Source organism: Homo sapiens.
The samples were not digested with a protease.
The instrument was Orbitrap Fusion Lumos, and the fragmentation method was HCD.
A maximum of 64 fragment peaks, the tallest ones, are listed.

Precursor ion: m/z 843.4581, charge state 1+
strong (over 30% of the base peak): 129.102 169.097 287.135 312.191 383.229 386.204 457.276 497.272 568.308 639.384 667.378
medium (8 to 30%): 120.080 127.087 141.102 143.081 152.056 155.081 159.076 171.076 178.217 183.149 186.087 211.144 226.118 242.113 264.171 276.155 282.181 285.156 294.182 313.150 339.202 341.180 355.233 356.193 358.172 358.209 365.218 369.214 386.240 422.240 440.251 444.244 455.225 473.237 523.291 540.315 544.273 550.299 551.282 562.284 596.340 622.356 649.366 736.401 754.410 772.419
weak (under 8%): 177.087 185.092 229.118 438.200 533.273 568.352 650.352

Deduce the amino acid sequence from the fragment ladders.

Precursor neutral mass is 842.451 Da (m/z 843.4581, charge state 1+).

y ladder from the C-terminus, baseline water + proton = 19.018:
y2 177.087: +158.069 = a gap that may be A + S, or G + T (this step gives no order)
y3 276.155: +99.068 = V
y ion 562.284: +286.129 = residues left unassigned
y ion 772.419: +210.135 = a gap that may be L/I + P (this step gives no order)
Whole peptide (MH+) minus the last y ion: 71.04 = A

The b series is read from the N-terminus and starts from a proton (1.007):
b2 169.097: +168.090 = a gap that may be A + P (this step gives no order)
b3 282.181: +113.084 = L/I
b4 383.229: +101.048 = T
b5 440.251: +57.022 = G
b6 568.308: +128.057 = Q
b7 667.378: +99.070 = V
b8 754.410: +87.032 = S
How far from the last b ion to MH+ minus water? 71.04 = A

Between the cleavages of b 169.097 and y 772.419, by the precursor mass: 97.05 = P

We match the spectrum to APITGQVSA, calculated mass 842.450 Da. Note that the steps do not separate L from I.

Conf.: high, 99%
Fragment matches: 141.102 a2, 159.076 y2-H2O, 169.097 b2, 177.087 y2, 183.149 int(PI-CO), 186.087 int(GQ), 211.144 int(PI), 276.155 y3, 282.181 b3, 285.156 int(GQV), 287.135 int(TGQ), 294.182 int(PIT-H2O), 312.191 int(PIT), 355.233 a4, 365.218 b4-H2O, 369.214 int(PITG), 383.229 b4, 386.204 y4-H2O, 422.240 b5-H2O, 440.251 b5, 497.272 int(PITGQ), 540.315 a6, 544.273 y6-H2O, 550.299 b6-H2O, 551.282 b6-NH3, 562.284 y6, 568.308 b6, 596.340 int(PITGQV), 639.384 a7, 649.366 b7-H2O, 650.352 b7-NH3, 667.378 b7, 736.401 b8-H2O, 754.410 b8, 772.419 y8